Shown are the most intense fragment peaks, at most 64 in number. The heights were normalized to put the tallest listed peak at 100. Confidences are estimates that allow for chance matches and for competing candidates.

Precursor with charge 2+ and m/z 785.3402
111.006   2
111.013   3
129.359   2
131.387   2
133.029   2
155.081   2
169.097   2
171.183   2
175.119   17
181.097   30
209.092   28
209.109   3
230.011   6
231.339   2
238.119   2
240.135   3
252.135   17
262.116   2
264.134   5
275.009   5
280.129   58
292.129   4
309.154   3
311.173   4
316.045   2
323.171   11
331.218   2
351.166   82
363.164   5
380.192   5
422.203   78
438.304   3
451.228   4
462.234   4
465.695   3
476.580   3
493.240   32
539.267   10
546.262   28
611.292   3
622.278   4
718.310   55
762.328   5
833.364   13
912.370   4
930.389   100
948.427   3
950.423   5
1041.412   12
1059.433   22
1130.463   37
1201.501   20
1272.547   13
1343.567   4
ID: [+42.0106]-SPAAAAEPDGDQQDR
Certainty: 99%
Other candidates: none in contention
Mods: acetylation on the N-terminus
Calculated monoisotopic mass: 1568.6703 Da
Error: -2.8 ppm
Share of listed intensity explained: 78%
Bonds covered: 9 of 14
Order not fixed by the main ion series: S1-P2, P8-D9, G10-D11, Q12-D14
Matched peaks: 930.389 (y8), 351.166 (b4-H2O), 422.203 (b5-H2O), 280.129 (b3-H2O), 718.310 (y6), 1130.463 (y10), 493.240 (b6-H2O), 209.092 (b2-H2O), 546.262 (y4), 1059.433 (y9), 1201.501 (y11), 175.119 (y1), 1272.547 (y12), 1041.412 (y9-H2O), 1343.567 (y13), 912.370 (y8-H2O), 311.173 (PAAA internal), 622.278 (b7-H2O), 240.135 (PAA internal), 465.695 (y8²⁺), 169.097 (PA internal)

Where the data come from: The biological source of the sample is Homo sapiens. Protease used: trypsin. Fragmented by HCD.